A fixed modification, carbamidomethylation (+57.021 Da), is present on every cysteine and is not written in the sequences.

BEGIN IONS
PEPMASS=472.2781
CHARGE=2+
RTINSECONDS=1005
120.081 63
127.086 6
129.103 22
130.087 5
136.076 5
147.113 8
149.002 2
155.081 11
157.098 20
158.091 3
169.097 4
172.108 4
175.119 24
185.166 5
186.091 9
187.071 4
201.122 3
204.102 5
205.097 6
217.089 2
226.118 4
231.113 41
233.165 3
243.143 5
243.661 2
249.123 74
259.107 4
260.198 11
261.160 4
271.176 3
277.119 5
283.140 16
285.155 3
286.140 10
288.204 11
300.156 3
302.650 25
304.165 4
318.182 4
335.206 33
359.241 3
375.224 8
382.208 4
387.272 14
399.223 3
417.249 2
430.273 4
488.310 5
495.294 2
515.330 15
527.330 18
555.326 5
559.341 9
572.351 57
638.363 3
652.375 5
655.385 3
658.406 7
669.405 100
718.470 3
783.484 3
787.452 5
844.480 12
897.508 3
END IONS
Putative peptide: VGEVALDLK (confident)
Modifications: none | Theoretical neutral mass: 942.5386 Da | Error: +3.2 ppm | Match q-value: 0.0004 | Organism: Brachypodium distachyon | Observed mass: 942.542 Da
Fragment ions:
147.113 → y1+
260.198 → y2+
375.224 → y3+
488.310 → y4+
559.341 → y5+
658.406 → y6+
787.452 → y7+
844.480 → y8+
157.098 → b2+
286.140 → b3+
130.087 → y1-NH3+
271.176 → y5-H2O++
129.103 → a2+
Probable second peptide in the scan: EFPGQVLR, charge 2, m/z 473.26; its peaks: y1+ 175.119, b2+ 277.119, y2+ 288.204, y3+ 387.272, y4+ 515.330, y5+ 572.351, y6+ 669.405

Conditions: Origin (species): Brachypodium distachyon. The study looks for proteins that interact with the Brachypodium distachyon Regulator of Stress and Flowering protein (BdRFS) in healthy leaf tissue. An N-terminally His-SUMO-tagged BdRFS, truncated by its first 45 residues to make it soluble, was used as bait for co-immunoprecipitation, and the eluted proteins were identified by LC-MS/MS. Sample conditions: material: leaf; health: healthy; extract: co-immunoprecipitation eluate, in-gel trypsin digest. Protein digestion was performed with trypsin. The fragmentation method was HCD, and the measurements were made on Q Exactive HF.